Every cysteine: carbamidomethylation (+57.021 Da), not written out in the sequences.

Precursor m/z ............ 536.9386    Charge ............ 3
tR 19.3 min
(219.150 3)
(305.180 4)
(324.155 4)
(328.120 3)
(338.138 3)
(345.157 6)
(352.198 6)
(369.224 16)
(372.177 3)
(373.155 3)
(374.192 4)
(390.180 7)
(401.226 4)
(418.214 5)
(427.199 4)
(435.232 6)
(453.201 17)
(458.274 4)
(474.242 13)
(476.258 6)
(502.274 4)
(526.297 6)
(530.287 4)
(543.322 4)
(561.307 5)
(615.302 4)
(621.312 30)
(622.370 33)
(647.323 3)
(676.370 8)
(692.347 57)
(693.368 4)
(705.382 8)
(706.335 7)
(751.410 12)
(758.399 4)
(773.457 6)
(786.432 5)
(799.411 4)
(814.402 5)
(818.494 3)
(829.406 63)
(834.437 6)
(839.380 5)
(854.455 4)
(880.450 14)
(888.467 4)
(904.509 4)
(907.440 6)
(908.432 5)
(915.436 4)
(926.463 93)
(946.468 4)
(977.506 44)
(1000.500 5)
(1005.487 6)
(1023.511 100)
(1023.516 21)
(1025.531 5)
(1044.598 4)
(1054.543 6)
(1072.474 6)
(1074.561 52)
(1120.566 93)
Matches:
1) NQFVPPPHAFGNQR (confidence 99%)
PTMs: none; Molecular formula: C73H105N23O19; Precursor error: -1.1 ppm; Backbone bonds with an ion: 8 of 13; Species: Mus musculus; Order taken from the database: N1-F3, G11-R14
Interpreted peaks: y4 474.242; y5 621.312; y6 692.347; y7 829.406; y8 926.463; y9 1023.511; y10 1120.566; b3 390.180; b3-NH3 373.155

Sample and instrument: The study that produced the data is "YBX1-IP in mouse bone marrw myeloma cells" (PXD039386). The sample originates from Mus musculus. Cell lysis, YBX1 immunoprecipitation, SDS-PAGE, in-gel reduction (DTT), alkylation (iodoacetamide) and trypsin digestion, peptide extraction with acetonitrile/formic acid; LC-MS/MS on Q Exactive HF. Cleavage enzyme: trypsin. Which instrument and fragmentation? Q Exactive HF and CID.